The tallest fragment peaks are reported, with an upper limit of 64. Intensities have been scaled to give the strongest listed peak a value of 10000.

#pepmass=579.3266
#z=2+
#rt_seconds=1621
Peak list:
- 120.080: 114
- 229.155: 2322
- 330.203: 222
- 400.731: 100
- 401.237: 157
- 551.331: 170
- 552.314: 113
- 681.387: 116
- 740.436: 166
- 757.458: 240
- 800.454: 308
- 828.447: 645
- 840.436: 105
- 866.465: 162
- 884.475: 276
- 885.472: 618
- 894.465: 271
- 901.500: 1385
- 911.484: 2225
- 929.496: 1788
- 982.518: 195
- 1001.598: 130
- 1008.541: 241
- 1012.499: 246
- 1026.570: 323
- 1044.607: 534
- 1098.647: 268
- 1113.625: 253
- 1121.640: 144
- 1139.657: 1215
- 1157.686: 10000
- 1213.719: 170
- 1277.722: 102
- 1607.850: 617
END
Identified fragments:
229.16,y2 +PL
330.20,y3 +T
681.39,b7
828.45,b8 +F
929.50,b9 +T
911.48,b9-H2O
1008.54,b10-H2O
800.45,a8
901.50,a9
120.08,immonium F
Proposed sequence: APRGKNGFTPL, 90%
Monoisotopic mass: 1156.6353 Da; Mass error: +2.9 ppm; Bond coverage: 3 of 10; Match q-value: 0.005; Taxon: Homo sapiens; Order not fixed by the main ion series: A1-G7, P10-L11

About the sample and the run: Biological source: Homo sapiens. The sample: strain: C1R.B*07:02; material: B-lymphoblastoid cells; genotype: transfected with HLA-B*07:02; treatment: uninfected; extract: HLA class I peptides immunopurified with W6/32 antibody; fraction: pool 5. There was no protease digestion in this experiment. MS instrument: Q Exactive.